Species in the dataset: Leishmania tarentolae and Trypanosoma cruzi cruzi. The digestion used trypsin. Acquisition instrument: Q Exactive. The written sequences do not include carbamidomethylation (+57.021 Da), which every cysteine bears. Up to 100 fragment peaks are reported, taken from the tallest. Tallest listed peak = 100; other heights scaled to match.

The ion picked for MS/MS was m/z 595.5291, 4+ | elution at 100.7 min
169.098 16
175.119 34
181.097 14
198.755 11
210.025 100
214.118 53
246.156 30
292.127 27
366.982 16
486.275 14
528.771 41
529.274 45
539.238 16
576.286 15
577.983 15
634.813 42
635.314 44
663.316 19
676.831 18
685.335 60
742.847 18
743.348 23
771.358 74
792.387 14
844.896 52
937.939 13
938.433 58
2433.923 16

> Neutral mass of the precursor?
In daltons, 2378.087, from (m/z − 1.00728) × 4.

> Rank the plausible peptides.
VNYQWFGDTPDERCSHLVR
Reliability: 99%

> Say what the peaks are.
175.119: y1 | 214.118: b2 | 292.127: YQ internal | 528.771: y8^2 | 529.274: y8^2 M+1 | 634.813: y10^2 | 635.314: y10^2 M+1 | 676.831: y11-NH3^2 | 685.335: y11^2 | 742.847: y12^2 | 743.348: y12^2 M+1 | 771.358: y13^2 | 844.896: y14^2 | 937.939: y15^2

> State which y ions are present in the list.
y1, y8, y10, y11, y12, y13, y14 and y15.

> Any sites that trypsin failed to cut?
Cleavage was missed after R13, for a total of 1.

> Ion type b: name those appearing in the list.
b2.

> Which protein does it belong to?
Uncharacterized protein (C3747_110g63, A0A2V2WDT7, Trypanosoma cruzi), residues 242 to 260; number of other genes with the same peptide: 1.